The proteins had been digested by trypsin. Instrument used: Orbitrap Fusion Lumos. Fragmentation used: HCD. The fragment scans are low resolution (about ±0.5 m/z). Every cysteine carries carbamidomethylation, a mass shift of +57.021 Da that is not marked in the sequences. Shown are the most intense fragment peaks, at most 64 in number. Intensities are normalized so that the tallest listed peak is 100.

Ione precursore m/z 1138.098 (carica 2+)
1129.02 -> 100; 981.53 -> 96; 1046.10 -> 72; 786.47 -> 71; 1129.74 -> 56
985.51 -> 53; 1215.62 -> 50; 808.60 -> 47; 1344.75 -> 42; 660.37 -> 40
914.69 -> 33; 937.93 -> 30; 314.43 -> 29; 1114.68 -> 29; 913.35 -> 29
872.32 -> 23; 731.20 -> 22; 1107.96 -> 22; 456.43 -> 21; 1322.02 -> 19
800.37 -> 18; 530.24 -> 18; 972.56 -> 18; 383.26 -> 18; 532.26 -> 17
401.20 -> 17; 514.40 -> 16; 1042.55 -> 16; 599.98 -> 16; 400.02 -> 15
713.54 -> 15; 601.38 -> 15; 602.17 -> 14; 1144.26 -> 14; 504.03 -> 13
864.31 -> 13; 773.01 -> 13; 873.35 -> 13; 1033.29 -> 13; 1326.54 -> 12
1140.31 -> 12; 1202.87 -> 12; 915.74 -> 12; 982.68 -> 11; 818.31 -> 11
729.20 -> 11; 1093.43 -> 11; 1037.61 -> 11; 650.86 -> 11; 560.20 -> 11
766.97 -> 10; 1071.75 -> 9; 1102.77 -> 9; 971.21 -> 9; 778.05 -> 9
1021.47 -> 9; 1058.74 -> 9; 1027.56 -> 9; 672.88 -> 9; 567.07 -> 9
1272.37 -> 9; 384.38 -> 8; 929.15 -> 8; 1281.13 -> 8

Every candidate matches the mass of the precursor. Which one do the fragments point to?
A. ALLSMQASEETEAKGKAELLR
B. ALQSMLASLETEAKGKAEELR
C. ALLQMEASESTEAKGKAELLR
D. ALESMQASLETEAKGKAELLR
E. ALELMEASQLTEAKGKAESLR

Best fit: D

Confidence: secure
Identified fragments: b4-H2O+ or y3-H2O+ 383.26; b4+ or y3+ 401.20; y4+ 530.24; b5+ 532.26; y5+ 601.38; b6+ 660.37; y12++ 672.88; b7+ 731.20; y14++ 773.01; y7+ 786.47; b8-H2O+ 800.37; y15++ 808.60; b8+ 818.31; b9-H2O+ 913.35; y8+ 914.69; y8+ isotope 915.74; y17++ or b18++ 937.93; y18++ 981.53; y9+ 985.51; b10-H2O+ 1042.55; y19++ 1046.10; y20++ 1102.77; y10+ 1114.68; precursor-H2O++ 1129.02; y11+ 1215.62; y12+ 1344.75